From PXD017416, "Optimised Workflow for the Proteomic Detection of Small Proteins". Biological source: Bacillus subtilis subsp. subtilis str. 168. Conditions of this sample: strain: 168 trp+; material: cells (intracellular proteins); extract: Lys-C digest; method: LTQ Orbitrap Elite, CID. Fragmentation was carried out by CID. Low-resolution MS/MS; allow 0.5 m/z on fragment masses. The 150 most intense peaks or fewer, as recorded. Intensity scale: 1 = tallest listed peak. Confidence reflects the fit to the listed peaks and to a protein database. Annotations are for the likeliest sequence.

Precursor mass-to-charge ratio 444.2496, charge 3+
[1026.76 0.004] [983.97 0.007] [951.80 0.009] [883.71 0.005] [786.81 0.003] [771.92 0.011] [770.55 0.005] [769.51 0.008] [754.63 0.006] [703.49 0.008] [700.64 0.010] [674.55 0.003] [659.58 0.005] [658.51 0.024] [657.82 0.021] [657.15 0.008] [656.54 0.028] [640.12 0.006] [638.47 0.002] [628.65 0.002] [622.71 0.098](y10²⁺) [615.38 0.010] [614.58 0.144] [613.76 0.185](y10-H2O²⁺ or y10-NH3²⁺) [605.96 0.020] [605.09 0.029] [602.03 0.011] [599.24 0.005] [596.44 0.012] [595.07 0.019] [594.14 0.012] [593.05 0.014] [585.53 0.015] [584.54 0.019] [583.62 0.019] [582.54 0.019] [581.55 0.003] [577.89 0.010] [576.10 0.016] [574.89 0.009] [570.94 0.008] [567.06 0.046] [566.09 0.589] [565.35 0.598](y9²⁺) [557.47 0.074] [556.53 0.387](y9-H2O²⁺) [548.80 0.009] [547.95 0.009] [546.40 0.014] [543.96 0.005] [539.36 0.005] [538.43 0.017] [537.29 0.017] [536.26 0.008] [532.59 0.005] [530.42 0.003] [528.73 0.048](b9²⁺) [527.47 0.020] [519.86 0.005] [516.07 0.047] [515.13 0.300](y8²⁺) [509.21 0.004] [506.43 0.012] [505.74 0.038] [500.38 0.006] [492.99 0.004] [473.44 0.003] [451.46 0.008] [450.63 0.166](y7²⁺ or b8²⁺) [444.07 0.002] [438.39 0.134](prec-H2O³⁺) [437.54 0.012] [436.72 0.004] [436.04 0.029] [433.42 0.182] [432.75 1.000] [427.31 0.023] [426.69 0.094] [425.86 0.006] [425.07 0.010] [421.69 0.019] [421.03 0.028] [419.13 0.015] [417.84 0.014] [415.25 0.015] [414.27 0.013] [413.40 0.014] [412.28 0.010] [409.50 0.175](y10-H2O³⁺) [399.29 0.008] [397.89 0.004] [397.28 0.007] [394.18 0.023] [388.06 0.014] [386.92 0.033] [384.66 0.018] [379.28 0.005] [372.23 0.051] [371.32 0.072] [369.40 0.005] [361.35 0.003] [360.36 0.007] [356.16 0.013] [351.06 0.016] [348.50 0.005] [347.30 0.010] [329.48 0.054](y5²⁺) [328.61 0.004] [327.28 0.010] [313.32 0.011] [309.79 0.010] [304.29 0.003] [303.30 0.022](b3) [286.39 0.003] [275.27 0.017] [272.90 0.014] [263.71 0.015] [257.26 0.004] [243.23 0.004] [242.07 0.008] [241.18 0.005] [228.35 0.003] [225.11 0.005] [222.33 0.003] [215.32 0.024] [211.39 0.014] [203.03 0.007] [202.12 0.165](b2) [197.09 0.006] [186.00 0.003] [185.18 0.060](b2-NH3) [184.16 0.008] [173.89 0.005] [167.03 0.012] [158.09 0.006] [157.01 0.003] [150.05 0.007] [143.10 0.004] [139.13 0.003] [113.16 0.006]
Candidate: SNTELELLRQK
Confidence in the match: confident, 99%
PTMs: none; Precursor mass error: +1.3 ppm; Intensity explained: 40%; Backbone bonds with an ion: 5 of 10; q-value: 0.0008; Organism: Bacillus subtilis; Measured neutral mass: 1329.727 Da; Residues whose order the peaks leave open: E4-E6, L7-R9, Q10-K11